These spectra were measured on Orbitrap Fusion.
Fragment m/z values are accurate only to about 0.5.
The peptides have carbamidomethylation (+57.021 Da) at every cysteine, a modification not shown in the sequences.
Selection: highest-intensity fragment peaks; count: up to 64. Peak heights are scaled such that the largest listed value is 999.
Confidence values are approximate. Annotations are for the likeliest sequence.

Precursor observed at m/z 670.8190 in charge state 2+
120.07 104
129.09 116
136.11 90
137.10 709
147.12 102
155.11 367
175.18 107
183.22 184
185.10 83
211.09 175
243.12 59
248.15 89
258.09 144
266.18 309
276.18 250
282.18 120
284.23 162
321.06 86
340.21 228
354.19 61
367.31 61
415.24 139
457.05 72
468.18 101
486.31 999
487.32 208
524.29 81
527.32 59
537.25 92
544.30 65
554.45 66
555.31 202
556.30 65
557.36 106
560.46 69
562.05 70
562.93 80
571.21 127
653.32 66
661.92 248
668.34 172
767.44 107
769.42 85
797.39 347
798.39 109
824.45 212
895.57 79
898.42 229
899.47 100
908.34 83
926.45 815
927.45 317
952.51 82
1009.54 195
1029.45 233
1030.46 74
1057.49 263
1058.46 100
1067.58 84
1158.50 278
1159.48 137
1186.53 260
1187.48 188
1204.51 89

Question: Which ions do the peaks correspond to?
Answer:
| m/z | ion |
|---|---|
| 926.45 | b7 |
| 137.10 | y1-H2O |
| 155.11 | y1 |
| 797.39 | b6 |
| 927.45 | b7 M+1 |
| 266.18 | y2-H2O |
| 1158.50 | a9 |
| 1057.49 | b8 |
| 1186.53 | b9 |
| 661.92 | precursor-H2O 2+ |
| 1029.45 | a8 |
| 898.42 | y7-NH3 or a7 |
| 555.31 | b4 |
| 1187.48 | b9 M+1 |
| 668.34 | b5 |
| 284.23 | y2 |
| 415.24 | y3 |
| 798.39 | b6 M+1 |
| 1058.46 | b8 M+1 |
| 537.25 | b4-H2O |
| 769.42 | a6 or y6-NH3 |
| 908.34 | b7-H2O |
| 556.30 | b4 M+1 |
| 544.30 | y4 |

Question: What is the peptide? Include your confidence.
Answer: R(+10.01)MQEIEEMEK(+8.01)
Confidence: firm

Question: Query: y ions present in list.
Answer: y1, y2, y3 and y4.

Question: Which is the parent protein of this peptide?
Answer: SRSF protein kinase 1 (SRPK1, Q96SB4), residues 285 to 294.